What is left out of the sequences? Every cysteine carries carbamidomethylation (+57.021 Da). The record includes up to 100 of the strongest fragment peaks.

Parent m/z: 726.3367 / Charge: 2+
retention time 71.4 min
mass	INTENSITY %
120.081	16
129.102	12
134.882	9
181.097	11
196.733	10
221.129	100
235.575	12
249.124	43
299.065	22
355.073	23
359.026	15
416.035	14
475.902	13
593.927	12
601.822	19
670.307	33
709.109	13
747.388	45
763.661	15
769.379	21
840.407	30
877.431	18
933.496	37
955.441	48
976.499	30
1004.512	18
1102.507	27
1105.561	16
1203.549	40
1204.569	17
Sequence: TFTFDAVYDASSK
How sure: almost certain
Alternatives: none
PTMs: none
Share of listed intensity explained: 50%
Cleavages seen: 6 of 12
Protein match: Kinesin-like protein KIF3C (KIF3C, O14782)
Protein positions: 57-69
Precursor neutral mass: 1450.659 Da
Annotated peaks: 120.081: F immonium, 129.102: y1-H2O, 221.129: a2, 249.124: b2, 670.307: y6, 769.379: y7, 840.407: y8, 955.441: y9, 1102.507: y10, 1203.549: y11
Probably co-isolated: GKLGVCFDVPTASVTEIQEK, charge 3, m/z 726.71; its peaks: 747.388: y6, 877.431: b8, 933.496: y8, 976.499: b9

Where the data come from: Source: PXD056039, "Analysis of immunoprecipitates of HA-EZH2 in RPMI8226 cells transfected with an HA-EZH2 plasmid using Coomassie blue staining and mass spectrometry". The origin of the sample is Homo sapiens. Anti-HA immunoprecipitation from HA-EZH2-transfected RPMI8226 cells; SDS-PAGE, Coomassie-stained bands excised, reduced/alkylated, trypsin digested; nano-LC-MS/MS on LTQ Orbitrap with 1100 HPLC. The peptides come from proteins digested with trypsin. Acquisition: HCD on LTQ Orbitrap.